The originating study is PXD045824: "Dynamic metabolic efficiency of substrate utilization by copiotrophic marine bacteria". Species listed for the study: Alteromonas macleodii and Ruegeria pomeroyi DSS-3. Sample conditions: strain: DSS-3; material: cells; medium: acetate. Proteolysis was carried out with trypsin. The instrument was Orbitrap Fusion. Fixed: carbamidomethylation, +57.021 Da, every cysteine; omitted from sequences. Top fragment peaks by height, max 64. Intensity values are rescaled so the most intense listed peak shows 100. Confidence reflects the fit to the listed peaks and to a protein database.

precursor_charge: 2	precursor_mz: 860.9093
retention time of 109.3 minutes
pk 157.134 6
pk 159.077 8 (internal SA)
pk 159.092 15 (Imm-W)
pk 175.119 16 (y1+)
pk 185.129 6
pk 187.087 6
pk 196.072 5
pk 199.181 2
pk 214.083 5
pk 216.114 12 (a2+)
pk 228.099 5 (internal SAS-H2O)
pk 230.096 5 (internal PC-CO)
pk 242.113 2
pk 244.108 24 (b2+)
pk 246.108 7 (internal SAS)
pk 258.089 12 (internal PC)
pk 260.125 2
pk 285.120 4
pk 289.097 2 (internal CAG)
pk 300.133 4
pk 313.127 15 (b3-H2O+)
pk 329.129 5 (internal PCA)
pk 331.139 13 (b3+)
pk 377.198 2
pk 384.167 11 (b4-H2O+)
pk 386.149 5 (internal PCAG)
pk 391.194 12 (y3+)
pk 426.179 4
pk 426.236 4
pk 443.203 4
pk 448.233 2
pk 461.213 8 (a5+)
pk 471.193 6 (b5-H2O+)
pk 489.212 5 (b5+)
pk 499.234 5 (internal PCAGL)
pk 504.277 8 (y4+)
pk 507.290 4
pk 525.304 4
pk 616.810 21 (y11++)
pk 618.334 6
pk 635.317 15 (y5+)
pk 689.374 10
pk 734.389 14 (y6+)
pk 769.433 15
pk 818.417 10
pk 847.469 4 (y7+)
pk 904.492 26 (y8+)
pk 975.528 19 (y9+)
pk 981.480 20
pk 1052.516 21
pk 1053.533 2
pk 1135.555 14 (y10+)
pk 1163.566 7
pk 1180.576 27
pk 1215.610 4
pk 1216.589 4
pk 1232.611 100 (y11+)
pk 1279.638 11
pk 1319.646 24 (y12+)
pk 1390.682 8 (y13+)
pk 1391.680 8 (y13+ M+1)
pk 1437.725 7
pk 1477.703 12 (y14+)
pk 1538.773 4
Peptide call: GWSASPCAGLVMLSER (0.99)
Chemical formula: C73H117N21O23S2
Precursor mass error: -1.9 ppm
Explained intensity: 68%
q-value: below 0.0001
Protein: Aminotransferase family protein (SPO1370, Q5LTP3)
Position in protein: 198-213
Organism: Ruegeria pomeroyi
Stretches of unproven order: G1-W2, S14-E15